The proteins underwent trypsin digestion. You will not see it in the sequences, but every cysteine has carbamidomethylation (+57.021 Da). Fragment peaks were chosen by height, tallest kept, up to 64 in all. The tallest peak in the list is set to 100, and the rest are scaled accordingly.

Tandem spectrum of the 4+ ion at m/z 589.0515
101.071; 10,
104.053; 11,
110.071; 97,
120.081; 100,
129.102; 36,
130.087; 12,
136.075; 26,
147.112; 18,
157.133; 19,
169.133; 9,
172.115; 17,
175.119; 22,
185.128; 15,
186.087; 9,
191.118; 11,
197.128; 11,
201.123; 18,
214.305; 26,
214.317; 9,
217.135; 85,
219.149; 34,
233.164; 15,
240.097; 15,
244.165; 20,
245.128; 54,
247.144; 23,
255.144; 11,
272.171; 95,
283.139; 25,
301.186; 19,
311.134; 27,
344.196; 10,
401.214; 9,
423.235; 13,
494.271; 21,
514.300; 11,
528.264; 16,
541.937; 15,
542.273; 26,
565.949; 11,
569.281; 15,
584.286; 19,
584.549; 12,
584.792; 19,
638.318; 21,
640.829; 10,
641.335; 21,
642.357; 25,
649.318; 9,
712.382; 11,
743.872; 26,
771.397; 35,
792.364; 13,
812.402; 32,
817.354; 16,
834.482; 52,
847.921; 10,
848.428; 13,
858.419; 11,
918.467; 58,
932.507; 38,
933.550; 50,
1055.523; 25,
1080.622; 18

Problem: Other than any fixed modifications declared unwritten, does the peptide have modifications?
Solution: Yes. To report: formylation on T19.

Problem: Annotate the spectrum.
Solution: 175.119 is y1 +R; 272.171 is y2 +P; 401.214 is y3 +T(fo); 514.300 is y4 +I; 642.357 is y5 +Q; 771.397 is y6 +E; 918.467 is y7 +F; 1055.523 is y8 +H; 528.264 is y8²⁺; 743.872 is y12²⁺; 812.402 is y13²⁺ +H; 541.937 is y13³⁺; 847.921 is y14²⁺ +A; 638.318 is y16³⁺ +AF; 186.087 is b2 +QG; 255.144 is y2-NH3; 240.097 is b3-NH3; 311.134 is b4-NH3; 423.235 is b5-H2O; 494.271 is b6-H2O; 641.335 is b7-H2O; 712.382 is b8-H2O; 584.286 is b12-H2O²⁺; 640.829 is b13-H2O²⁺; 101.071 is a1; 584.549 is precursor-H2O⁴⁺; 584.792 is precursor-NH3⁴⁺; 157.133 is internal-AL-CO; 185.128 is internal-AL; 110.071 is immonium H; 120.081 is immonium F; 542.273 is y13³⁺+i; 848.428 is y14²⁺+i

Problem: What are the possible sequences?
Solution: {"QGAALAFAHGFNIHFEQIT(fo)PR": "very likely"}

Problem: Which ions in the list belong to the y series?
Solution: y1, y2, y3, y4, y5, y6, y7, y8, y12, y13, y14 and y16.

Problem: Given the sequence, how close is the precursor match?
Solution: Error in ppm: +0.2 (calculated m/z 589.0514).

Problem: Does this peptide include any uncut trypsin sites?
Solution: None were missed.